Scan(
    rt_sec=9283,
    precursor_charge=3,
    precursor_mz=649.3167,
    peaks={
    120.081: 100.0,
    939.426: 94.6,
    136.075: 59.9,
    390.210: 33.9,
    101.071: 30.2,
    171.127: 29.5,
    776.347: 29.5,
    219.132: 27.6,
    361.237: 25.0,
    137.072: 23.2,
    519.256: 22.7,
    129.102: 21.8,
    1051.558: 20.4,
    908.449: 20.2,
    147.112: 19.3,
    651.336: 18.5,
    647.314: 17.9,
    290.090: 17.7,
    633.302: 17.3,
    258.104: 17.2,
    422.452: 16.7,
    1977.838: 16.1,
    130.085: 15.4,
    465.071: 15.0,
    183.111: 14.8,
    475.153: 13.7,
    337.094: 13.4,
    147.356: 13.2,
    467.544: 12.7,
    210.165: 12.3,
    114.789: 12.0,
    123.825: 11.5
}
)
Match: FKDIFQEVYEQEGWK
ID confidence: 0.99
PTMs: none
Formula: C92H128N20O27
Error: +1.3 ppm
Share of listed intensity explained: 57%
Source protein: Isocitrate dehydrogenase [NADP] (LOC112287777, A9TJK1)
Protein's organism: Physcomitrium patens
Stretches of unproven order: F1-E7, G13-W14
Matched peaks: 147.112 [y1+], 390.210 [y3+], 519.256 [y4+], 647.314 [y5+], 776.347 [y6+], 939.426 [y7+], 908.449 [b7+], 129.102 [y1-H2O+], 130.085 [y1-NH3+], 101.071 [immonium Q], 120.081 [immonium F], 136.075 [immonium Y]

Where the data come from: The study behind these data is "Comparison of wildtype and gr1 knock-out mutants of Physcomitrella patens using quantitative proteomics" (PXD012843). Taxonomy: Physcomitrium patens. Recorded for this sample: material: protonema; treatment: high light; time: 1 h; mixed genotypes: wild type background (plastid roGFP2 sensor line) and gr1 knockout. The protein sample was treated with trypsin for digestion. Fragmentation by HCD; spectra measured on Q Exactive.